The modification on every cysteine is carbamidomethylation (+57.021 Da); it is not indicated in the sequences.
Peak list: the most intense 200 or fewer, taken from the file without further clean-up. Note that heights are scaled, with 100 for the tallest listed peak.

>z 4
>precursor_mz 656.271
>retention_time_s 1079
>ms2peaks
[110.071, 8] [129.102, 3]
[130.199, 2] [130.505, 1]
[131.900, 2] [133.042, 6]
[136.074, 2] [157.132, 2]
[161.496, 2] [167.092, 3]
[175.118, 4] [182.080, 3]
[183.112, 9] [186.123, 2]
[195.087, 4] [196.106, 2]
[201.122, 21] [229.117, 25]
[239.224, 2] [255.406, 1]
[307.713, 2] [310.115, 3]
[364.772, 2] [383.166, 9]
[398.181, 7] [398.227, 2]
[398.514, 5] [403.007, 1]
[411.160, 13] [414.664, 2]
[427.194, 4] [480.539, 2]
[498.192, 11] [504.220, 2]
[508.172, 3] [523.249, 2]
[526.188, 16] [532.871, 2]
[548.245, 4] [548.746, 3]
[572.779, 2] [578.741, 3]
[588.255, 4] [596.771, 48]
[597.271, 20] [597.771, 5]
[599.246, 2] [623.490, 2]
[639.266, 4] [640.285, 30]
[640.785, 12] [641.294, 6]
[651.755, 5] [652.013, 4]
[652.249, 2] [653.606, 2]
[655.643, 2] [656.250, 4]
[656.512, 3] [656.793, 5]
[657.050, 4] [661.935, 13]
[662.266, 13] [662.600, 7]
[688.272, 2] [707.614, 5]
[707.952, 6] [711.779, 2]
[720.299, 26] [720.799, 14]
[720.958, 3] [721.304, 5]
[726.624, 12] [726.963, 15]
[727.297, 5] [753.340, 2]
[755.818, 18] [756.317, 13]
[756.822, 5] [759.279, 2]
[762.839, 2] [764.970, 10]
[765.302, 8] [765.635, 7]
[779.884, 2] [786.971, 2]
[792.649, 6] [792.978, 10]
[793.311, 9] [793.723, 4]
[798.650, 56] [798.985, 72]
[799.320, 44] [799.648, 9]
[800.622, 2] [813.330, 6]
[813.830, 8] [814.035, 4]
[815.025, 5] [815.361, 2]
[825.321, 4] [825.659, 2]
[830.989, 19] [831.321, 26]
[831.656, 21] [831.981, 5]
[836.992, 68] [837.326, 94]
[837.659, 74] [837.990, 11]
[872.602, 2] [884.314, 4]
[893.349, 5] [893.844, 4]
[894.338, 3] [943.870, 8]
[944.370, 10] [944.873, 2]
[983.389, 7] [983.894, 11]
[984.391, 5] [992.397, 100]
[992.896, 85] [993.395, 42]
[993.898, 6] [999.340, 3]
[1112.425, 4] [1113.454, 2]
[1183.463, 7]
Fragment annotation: 175.12: y1 +R; 548.25: y9²⁺; 596.77: y10²⁺ +P; 398.18: y10³⁺; 640.29: y11²⁺ +S; 427.19: y11³⁺; 720.30: y12²⁺ +C; 480.54: y12³⁺; 755.82: y13²⁺ +A; 504.22: y13³⁺; 813.33: y14²⁺ +D; 893.35: y15²⁺ +C; 943.87: y16²⁺ +T; 992.40: y17²⁺ +P; 661.94: y17³⁺; 707.61: y18³⁺ +H; 726.62: y19³⁺ +G; 764.97: y20³⁺ +D; 798.65: y21³⁺ +T; 836.99: y22³⁺ +D; 229.12: b2 +LD; 639.27: b6; 1112.43: b10; 1183.46: b11 +A; 588.26: y10-NH3²⁺; 711.78: y12-NH3²⁺; 983.39: y17-H2O²⁺; 983.89: y17-NH3²⁺; 201.12: a2; 652.01: p-NH3⁴⁺; 167.09: GH-CO internal; 195.09: GH internal; 310.12: DGH internal; 411.16: TDGH internal; 110.07: imm(H); 133.04: imm(C(cam)); 398.51: y10³⁺ M+1; 548.75: y9²⁺ M+1; 597.27: y10²⁺ M+1; 597.77: y10²⁺ M+2; 640.79: y11²⁺ M+1; 662.27: y17³⁺ M+1; 662.60: y17³⁺ M+2; 707.95: y18³⁺ M+1; 720.80: y12²⁺ M+1; 721.30: y12²⁺ M+2; 726.96: y19³⁺ M+1; 727.30: y19³⁺ M+2; 756.32: y13²⁺ M+1; 756.82: y13²⁺ M+2; 765.30: y20³⁺ M+1; 765.64: y20³⁺ M+2; 798.99: y21³⁺ M+1; 799.32: y21³⁺ M+2; 799.65: y21³⁺ M+3; 813.83: y14²⁺ M+1; 837.33: y22³⁺ M+1; 837.66: y22³⁺ M+2; 837.99: y22³⁺ M+3; 893.84: y15²⁺ M+1; 894.34: y15²⁺ M+2; 944.37: y16²⁺ M+1; 944.87: y16²⁺ M+2; 984.39: y17-NH3²⁺ M+1; 992.90: y17²⁺ M+1; 993.40: y17²⁺ M+2; 993.90: y17²⁺ M+3
Candidates:
1) LDTDGHPTCDACSPGHSGRHCER - 0.99
PTMs: only the fixed ones | Formula: C101H156N38O39S3 | Species: Homo sapiens | Neutral mass: 2621.055 Da | Residues whose order the peaks leave open: G15-E22

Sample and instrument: Organism(s): Homo sapiens. Fragmentation method: HCD.